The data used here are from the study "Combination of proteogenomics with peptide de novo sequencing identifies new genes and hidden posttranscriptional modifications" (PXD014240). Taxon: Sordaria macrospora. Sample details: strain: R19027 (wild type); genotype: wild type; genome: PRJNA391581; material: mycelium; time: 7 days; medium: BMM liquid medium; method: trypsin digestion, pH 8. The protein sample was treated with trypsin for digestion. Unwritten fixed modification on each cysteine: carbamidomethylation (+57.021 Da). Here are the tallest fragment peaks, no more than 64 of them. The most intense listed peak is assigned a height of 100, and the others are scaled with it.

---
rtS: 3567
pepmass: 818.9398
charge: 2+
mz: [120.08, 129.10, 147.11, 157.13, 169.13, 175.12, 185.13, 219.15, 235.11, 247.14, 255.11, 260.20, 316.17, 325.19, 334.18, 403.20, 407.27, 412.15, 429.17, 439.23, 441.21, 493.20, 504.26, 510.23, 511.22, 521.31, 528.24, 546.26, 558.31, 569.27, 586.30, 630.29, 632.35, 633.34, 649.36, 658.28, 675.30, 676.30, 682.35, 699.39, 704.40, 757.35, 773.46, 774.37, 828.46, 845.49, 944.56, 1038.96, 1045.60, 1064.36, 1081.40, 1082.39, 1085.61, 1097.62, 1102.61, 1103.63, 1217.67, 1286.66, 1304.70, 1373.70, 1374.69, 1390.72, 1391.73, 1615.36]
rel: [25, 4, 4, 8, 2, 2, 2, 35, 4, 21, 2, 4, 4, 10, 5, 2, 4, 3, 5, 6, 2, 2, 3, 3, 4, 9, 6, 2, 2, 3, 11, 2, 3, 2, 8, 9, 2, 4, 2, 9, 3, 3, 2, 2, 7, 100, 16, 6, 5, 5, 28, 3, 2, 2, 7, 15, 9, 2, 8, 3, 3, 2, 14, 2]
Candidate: VFSSNGTVPVQNFIK
Reliability: 99%
Alternatives: n/a
Bond coverage: 11 of 14
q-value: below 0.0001
Protein: FAD-dependent oxidoreductase 2 FAD-binding domain-containing protein (SMACR_03624, A0A8S8ZZ36)
Measured neutral mass: 1635.865 Da
Order not fixed by the main ion series: V1-F2, S4-N5, P9-V10
Identified fragments: 147.11 y1, 260.20 y2, 407.27 y3, 521.31 y4, 649.36 y5, 845.49 y7, 944.56 y8, 1045.60 y9, 1102.61 y10, 1390.72 y13, 247.14 b2, 334.18 b3, 129.10 y1-H2O, 828.46 y7-NH3, 1085.61 y10-NH3, 1286.66 y12-NH3, 1373.70 y13-NH3, 316.17 b3-H2O, 403.20 b4-H2O, 675.30 b7-H2O, 676.30 b7-NH3, 774.37 b8-H2O, 219.15 a2, 235.11 FS internal, 325.19 PVQ internal, 439.23 PVQN internal, 586.30 PVQNF internal, 699.39 PVQNFI internal